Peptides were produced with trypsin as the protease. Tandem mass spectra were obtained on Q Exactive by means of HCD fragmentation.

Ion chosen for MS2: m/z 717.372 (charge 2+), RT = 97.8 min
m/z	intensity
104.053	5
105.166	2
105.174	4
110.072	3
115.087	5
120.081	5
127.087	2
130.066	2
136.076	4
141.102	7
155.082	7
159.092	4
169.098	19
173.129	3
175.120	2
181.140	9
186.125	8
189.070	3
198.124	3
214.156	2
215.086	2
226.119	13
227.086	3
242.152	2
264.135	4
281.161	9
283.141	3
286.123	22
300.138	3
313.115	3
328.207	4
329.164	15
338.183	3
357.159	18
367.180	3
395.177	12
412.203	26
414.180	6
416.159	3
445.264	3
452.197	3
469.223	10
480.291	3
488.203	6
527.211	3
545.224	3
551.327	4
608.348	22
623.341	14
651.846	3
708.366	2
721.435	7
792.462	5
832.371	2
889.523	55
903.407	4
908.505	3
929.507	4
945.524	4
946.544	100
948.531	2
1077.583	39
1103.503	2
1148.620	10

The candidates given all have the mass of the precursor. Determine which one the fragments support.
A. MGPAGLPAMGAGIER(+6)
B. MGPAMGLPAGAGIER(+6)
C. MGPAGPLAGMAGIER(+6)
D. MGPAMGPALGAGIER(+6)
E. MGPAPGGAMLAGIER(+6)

Answer D: MGPAMGPALGAGIER(+6). Matched b and y ion counts: 12 for A, 16 for B, 11 for C, 18 for D and 10 for E.

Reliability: 0.99
Marked peaks: {"immonium M": 104.053, "internal-GP-CO": 127.087, "internal-PA-CO": 141.102, "internal-GP": 155.082, "internal-PA": 169.098, "y1": 181.140, "b2": 189.070, "internal-GPA": 226.119, "internal-ALG": 242.152, "b3": 286.123, "internal-PAM": 300.138, "a4": 329.164, "b4": 357.159, "y9 2+": 445.264, "y4": 480.291, "b5": 488.203, "b6-H2O": 527.211, "b6": 545.224, "y5": 551.327, "y6": 608.348, "y13 2+": 623.341, "y14 2+": 651.846, "precursor-H2O 2+": 708.366, "y7": 721.435, "y8": 792.462, "y9": 889.523, "y10-NH3": 929.507, "y10": 946.544, "y11": 1077.583, "y12": 1148.620}